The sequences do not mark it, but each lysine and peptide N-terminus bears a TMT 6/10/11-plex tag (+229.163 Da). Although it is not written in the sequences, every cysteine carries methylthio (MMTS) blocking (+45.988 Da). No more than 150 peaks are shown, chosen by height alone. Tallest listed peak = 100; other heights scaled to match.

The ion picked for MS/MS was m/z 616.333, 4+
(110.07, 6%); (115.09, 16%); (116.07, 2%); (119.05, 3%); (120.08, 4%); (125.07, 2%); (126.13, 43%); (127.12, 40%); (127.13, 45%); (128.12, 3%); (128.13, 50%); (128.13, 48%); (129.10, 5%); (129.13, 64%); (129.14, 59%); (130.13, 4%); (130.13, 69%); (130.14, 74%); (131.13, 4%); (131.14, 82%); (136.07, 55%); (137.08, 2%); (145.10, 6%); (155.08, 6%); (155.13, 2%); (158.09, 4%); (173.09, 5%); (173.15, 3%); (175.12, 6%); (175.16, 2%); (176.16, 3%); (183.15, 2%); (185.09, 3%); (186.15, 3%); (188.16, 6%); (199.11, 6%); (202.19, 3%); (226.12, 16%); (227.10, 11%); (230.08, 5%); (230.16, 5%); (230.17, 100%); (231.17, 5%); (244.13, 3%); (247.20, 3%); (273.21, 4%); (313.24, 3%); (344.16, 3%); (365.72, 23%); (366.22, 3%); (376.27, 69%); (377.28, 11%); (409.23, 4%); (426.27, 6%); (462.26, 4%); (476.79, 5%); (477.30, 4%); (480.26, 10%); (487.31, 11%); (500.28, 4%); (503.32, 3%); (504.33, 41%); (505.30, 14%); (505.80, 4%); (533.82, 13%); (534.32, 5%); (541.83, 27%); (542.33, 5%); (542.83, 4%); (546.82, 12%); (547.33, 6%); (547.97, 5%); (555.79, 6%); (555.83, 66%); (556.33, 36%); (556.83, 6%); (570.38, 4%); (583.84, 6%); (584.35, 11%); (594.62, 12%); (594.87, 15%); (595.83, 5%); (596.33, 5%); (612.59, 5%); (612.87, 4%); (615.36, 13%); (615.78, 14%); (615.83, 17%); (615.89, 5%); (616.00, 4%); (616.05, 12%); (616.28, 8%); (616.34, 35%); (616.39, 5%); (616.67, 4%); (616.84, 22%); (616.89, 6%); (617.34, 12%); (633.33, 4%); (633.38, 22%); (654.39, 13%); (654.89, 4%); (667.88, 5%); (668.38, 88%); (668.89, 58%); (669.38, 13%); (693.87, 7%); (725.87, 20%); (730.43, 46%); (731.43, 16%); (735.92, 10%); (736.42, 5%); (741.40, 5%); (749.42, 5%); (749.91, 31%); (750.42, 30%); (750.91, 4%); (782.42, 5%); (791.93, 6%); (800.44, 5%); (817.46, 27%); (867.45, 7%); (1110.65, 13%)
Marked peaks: 376.27 y_1+ +K, 504.33 y_2+ +Q, 633.38 y_3+ +E, 730.43 y_4+ +P, 365.72 y_4++, 817.46 y_5+ +S, 409.23 y_5++, 426.27 b_3++ +TKY, 476.79 b_4++ +T, 505.30 b_5++ +G, 1110.65 b_6+ +T, 555.83 b_6++, 668.38 b_8++ +PQ, 749.91 b_9++ +Y, 487.31 y_2-NH3+, 615.36 y_3-H2O+, 546.82 b_6-H2O++, 741.40 b_9-NH3++, 185.09 SP internal, 199.11 TP internal, 226.12 PQ internal, 227.10 PE internal, 136.07 Y immonium, 230.17 whole tag, 126.13 reporter, 127.12 reporter, 127.13 reporter, 128.12 reporter, 128.13 reporter, 128.13 reporter, 129.13 reporter, 129.14 reporter, 130.13 reporter, 130.13 reporter, 130.14 reporter, 131.13 reporter, 131.14 reporter, 137.08 Y immonium M+1, 231.17 whole tag M+1, 366.22 y_4++ M+1, 377.28 y_1+ M+1, 477.30 b_4++ M+1, 505.80 b_5++ M+1, 547.33 b_6-H2O++ M+1, 556.33 b_6++ M+1, 556.83 b_6++ M+2, 668.89 b_8++ M+1, 669.38 b_8++ M+2, 731.43 y_4+ M+1, 750.42 b_9++ M+1, 750.91 b_9++ M+2
Rank 1: TKYTGTPQYM[+15.9949]SPEQK, high, 99%
Modifications: oxidation on M10
Calculated mass: 2461.3131 Da
Explained intensity: 74%
Cleavages seen: 11 of 14
Protein: Interferon-induced, double-stranded RNA-activated protein kinase (Eif2ak2, Q63184)
Protein positions: 406-420
Taxon: Rattus norvegicus
Precursor neutral mass: 2461.303 Da

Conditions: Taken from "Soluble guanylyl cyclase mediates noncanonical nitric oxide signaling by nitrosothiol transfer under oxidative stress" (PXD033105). The study covers Mus musculus and Rattus norvegicus. The protease here was trypsin. Measured on Q Exactive HF.